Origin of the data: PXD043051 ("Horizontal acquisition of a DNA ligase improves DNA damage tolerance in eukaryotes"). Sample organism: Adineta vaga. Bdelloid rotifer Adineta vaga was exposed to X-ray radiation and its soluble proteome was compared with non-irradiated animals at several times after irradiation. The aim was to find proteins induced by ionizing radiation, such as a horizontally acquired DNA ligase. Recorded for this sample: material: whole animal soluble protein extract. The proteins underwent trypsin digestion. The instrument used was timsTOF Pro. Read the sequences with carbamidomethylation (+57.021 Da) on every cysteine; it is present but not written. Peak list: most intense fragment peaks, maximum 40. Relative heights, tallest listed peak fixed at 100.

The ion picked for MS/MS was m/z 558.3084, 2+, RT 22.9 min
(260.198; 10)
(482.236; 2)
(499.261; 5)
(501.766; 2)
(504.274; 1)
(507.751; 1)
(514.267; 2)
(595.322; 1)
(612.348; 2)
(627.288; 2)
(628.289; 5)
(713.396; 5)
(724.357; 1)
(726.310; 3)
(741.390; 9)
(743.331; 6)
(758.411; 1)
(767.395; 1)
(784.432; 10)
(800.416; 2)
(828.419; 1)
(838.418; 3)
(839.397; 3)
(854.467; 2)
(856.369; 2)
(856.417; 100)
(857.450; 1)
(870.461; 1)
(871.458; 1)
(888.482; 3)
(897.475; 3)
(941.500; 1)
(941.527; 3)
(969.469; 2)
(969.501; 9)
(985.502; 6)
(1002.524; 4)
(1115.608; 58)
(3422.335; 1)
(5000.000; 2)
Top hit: LNDRLEDIK [firm]
PTMs: none; Chemical formula: C47H82N14O17; Theoretical neutral mass: 1114.5982 Da; Precursor mass error: +3.6 ppm; Cleavages seen: 7 of 8; Neutral mass: 1114.602 Da
Peak assignments:
(260.198; 10) y2
(482.236; 2) b4-17
(499.261; 5) b4
(501.766; 2) y8^2+
(504.274; 1) ?
(507.751; 1) ?
(514.267; 2) DRLE internal
(595.322; 1) b5-17
(612.348; 2) b5
(627.288; 2) ?
(628.289; 5) ?
(713.396; 5) a6
(724.357; 1) b6-17
(726.310; 3) ?
(741.390; 9) b6
(743.331; 6) ?
(758.411; 1) ?
(767.395; 1) ?
(784.432; 10) ?
(800.416; 2) ?
(828.419; 1) a7
(838.418; 3) ?
(839.397; 3) b7-17
(854.467; 2) ?
(856.369; 2) ?
(856.417; 100) b7
(857.450; 1) ?
(870.461; 1) ?
(871.458; 1) y7-17
(888.482; 3) y7
(897.475; 3) ?
(941.500; 1) ?
(941.527; 3) ?
(969.469; 2) ?
(969.501; 9) b8
(985.502; 6) y8-17
(1002.524; 4) y8
(1115.608; 58) prec
(3422.335; 1) ?
(5000.000; 2) ?